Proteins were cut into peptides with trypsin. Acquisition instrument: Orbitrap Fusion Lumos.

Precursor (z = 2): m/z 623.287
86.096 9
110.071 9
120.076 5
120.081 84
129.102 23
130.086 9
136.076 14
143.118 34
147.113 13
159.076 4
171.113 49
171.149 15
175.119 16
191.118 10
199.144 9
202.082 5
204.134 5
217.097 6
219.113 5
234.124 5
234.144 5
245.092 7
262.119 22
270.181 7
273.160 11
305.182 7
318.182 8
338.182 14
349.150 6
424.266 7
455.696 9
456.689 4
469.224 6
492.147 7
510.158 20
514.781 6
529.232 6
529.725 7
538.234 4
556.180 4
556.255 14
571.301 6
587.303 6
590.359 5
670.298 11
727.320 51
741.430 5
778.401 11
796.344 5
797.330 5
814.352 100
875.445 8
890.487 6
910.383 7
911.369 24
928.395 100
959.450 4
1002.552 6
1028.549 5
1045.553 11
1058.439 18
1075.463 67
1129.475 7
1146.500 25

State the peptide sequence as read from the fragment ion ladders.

Precursor m/z 623.287 at 2+ works out to 1244.559 Da neutral mass.

Stepping through the y ions from the C-terminus, beginning from water plus a proton (19.018):
y1 175.119: +156.101 = R
y2 338.182: +163.063 = Y
y3 469.224: +131.042 = M
y4 556.255: +87.031 = S
y5 670.298: +114.043 = N
y6 727.320: +57.022 = G
y7 814.352: +87.032 = S
y8 928.395: +114.043 = N
y9 1075.463: +147.068 = F
y10 1146.500: +71.037 = A
Subtract the last y ion from the whole peptide (MH+): 99.07 = V

b series | from N-terminus | start H+ (1.007):
b2 171.113: +170.106 = possibly A + V, or G + L/I
b3 318.182: +147.069 = F

The spectrum is assigned to VAFNSGNSMYR, calculated mass 1244.561 Da.

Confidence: very high, 99%
Interpreted peaks: 928.395 = y8, 814.352 = y7, 120.081 = imm(F), 1075.463 = y9, 727.320 = y6, 171.113 = b2, 143.118 = a2, 1146.500 = y10, 911.369 = y8-NH3, 262.119 = internal-FN, 1058.439 = y9-NH3, 175.119 = y1, 136.076 = imm(Y), 338.182 = y2, 556.255 = y4, 670.298 = y5, 191.118 = internal-AF-CO, 455.696 = y8-H2O++, 318.182 = b3, 1129.475 = y10-NH3, 910.383 = y8-H2O, 529.725 = y9-NH3++, 469.224 = y3, 349.150 = internal-FNS, 529.232 = y9-H2O++, 796.344 = y7-H2O, 797.330 = y7-NH3, 219.113 = internal-AF, 202.082 = internal-NS, 234.124 = internal-FN-CO, 538.234 = y9++